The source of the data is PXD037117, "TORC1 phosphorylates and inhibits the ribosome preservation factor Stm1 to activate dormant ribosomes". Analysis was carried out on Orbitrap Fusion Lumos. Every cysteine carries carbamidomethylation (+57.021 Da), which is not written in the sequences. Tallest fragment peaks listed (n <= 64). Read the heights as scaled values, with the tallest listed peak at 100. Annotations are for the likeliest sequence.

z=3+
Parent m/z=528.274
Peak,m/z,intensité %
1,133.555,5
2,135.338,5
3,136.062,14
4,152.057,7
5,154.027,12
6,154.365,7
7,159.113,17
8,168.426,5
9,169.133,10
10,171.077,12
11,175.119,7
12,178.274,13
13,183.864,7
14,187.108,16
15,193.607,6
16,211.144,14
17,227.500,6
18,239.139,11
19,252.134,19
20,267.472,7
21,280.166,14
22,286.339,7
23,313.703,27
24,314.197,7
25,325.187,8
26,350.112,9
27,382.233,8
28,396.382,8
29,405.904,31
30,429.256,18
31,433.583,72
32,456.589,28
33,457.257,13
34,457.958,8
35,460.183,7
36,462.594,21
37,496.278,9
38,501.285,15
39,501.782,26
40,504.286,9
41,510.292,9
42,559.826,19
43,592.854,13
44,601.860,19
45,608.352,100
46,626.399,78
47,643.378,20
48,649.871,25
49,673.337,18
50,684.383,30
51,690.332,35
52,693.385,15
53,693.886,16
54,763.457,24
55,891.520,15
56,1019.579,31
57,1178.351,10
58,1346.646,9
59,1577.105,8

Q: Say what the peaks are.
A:
m/z 159.11: a2
m/z 175.12: y1
m/z 187.11: b2
m/z 211.14: int(PL)
m/z 313.70: y5^2
m/z 325.19: int(PVQ)
m/z 350.11: b3-H2O
m/z 382.23: y6^2
m/z 405.90: y10^3
m/z 501.78: y8-NH3^2
m/z 510.29: y8^2
m/z 559.83: y9^2
m/z 608.35: y10^2
m/z 626.40: y5
m/z 649.87: y11-H3PO4^2
m/z 693.39: y12-H3PO4^2
m/z 693.89: y12-H3PO4^2 iso1
m/z 763.46: y6
m/z 891.52: y7
m/z 1019.58: y8

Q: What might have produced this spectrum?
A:
  VST[+79.9663]PVQQHPLLQR: 0.98